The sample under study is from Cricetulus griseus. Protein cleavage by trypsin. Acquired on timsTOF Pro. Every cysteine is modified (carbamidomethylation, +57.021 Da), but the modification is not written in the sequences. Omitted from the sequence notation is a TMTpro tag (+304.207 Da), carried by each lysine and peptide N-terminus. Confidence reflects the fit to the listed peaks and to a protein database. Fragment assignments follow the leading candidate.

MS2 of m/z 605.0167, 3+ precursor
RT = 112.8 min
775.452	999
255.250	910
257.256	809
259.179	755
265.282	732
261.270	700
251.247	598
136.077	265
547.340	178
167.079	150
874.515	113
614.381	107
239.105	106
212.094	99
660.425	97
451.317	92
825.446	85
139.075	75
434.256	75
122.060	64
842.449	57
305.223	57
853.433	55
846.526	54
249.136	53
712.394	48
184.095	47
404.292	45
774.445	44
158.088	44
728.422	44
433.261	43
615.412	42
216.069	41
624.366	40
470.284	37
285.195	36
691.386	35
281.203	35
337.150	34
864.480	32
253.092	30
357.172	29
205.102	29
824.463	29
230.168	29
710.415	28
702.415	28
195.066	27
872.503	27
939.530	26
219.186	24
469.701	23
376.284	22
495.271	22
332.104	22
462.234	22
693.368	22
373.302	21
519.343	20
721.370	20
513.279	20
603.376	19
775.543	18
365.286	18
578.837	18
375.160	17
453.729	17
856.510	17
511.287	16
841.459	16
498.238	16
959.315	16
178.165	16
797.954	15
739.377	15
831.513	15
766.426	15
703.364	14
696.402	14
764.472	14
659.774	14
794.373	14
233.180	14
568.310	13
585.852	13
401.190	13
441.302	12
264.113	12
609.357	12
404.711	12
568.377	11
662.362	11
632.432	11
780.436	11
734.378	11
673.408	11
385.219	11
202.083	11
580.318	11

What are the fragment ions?
451.317 is y(1) +K, 614.381 is y(2) +Y, 728.422 is y(3) +N, 939.530 is y(5) +PN, 434.256 is b(1) +E, 547.340 is b(2) +L, 660.425 is b(3) +L, 775.452 is b(4) +D, 874.515 is b(5) +V, 710.415 is y(3)-18, 825.446 is y(4)-17, 511.287 is y(6)-17^2+, 568.310 is y(7)-18^2+, 856.510 is b(5)-18, 519.343 is a(2), 632.432 is a(3), 846.526 is a(5), 136.077 is immonium Y

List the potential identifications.
1) ELLDVPNNYK: 99%

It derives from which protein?
Phosphoserine aminotransferase (Psat1, A0A8C2QFJ2), residues 62 to 71.

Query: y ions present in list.
y1, y2, y3 and y5.

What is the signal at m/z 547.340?
The peak at m/z 547.340 comes from b(2), that is, the first 2 residues (EL), charge 1+.